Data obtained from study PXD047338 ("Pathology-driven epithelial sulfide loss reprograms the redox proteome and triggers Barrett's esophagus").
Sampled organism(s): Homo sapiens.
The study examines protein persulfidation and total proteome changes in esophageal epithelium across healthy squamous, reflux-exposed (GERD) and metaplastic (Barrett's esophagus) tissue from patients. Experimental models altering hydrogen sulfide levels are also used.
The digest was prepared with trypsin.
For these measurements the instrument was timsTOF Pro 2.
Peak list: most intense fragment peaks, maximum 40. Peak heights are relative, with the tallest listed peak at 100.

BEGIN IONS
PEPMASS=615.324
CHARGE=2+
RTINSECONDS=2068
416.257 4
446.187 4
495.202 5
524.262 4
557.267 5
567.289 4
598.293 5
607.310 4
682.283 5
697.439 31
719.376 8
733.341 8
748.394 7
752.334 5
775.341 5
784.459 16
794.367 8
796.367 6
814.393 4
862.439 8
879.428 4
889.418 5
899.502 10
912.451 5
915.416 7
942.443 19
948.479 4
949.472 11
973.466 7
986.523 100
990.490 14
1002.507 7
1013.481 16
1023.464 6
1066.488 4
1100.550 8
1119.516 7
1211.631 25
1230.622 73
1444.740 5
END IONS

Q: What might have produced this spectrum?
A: {"DKSDSPAIQLR": 0.99}

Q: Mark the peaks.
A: y3+ 416.257, b4+ 446.187, y6+ 697.439, y7+ 784.459, b8+ 814.393, y8+ 899.502, b9+ 942.443, y9+ 986.523